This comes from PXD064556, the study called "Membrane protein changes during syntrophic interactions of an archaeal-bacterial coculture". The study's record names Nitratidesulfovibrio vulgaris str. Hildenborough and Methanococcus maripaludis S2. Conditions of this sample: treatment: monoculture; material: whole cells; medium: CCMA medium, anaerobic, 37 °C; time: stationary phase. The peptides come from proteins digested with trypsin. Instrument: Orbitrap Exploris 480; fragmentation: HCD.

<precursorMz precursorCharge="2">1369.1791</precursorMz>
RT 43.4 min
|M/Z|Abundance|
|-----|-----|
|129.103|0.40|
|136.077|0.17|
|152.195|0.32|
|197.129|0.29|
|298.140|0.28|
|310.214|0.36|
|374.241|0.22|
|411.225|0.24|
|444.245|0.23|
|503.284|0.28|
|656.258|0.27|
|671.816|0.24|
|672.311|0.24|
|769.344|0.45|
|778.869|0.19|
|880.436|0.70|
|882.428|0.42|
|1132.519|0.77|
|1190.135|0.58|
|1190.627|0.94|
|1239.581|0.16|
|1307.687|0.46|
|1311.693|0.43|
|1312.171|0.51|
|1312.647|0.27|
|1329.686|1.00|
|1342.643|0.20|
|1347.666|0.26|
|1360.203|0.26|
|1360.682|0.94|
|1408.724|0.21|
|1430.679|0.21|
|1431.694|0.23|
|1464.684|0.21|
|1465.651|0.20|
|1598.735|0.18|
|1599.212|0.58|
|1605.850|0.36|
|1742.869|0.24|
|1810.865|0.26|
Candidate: DNEPAEILIDGAAVPTAYGTTIENLK + a sodium ion in place of a proton (+21.982 Da) (site open)
How sure: 0.40
Fragment assignments:
- 129.103: y1-H2O
- 136.077: imm(Y)
- 298.140: int EPA
- 374.241: y3
- 411.225: int PAEI
- 503.284: y4
- 656.258: b6
- 769.344: b7
- 882.428: b8
- 1132.519: b10
- 1190.135: y23++
- 1190.627: y23++ M+1
- 1307.687: y12
- 1311.693: y25++
- 1360.203: p-H2O++
- 1360.682: p-NH3++
- 1430.679: b14
- 1431.694: b14 M+1
- 1605.850: y16
- 1742.869: y17